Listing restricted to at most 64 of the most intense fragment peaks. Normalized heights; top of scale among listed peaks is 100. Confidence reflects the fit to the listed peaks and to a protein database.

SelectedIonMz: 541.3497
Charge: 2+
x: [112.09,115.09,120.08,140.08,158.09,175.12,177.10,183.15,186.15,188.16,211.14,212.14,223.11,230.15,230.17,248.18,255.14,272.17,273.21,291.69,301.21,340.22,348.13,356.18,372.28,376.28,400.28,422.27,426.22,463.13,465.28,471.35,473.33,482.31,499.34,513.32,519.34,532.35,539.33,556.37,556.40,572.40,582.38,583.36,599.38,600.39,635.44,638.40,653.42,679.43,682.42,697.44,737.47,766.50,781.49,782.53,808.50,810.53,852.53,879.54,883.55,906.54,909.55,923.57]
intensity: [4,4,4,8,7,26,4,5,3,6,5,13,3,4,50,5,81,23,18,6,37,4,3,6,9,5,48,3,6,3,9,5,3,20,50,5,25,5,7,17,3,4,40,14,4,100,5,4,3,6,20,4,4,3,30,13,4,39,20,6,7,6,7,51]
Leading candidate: (tmt)-AVVTPLPR, very strong, 99%
Theoretical neutral mass: 1080.6858 Da | Share of listed intensity explained: 71% | Precursor neutral mass: 1080.685 Da | Order not shown by the fragments: none
Ions assigned:
* 175.12 = y1 +R
* 272.17 = y2 +P
* 482.31 = y4 +PL
* 583.36 = y5 +T
* 682.42 = y6 +V
* 781.49 = y7 +V
* 301.21 = b1 +(tmt)-A
* 400.28 = b2 +V
* 499.34 = b3 +V
* 600.39 = b4 +T
* 697.44 = b5 +P
* 810.53 = b6 +L
* 158.09 = y1-NH3
* 255.14 = y2-NH3
* 465.28 = y4-NH3
* 582.38 = b4-H2O
* 679.43 = b5-H2O
* 273.21 = a1
* 372.28 = a2
* 471.35 = a3
* 572.40 = a4
* 782.53 = a6
* 532.35 = precursor-H2O^2
* 183.15 = internal PL-CO
* 211.14 = internal PL
* 112.09 = imm. R-NH3
* 230.17 = whole tag

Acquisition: Cleaved with trypsin. The instrument in this experiment was Orbitrap Fusion Lumos.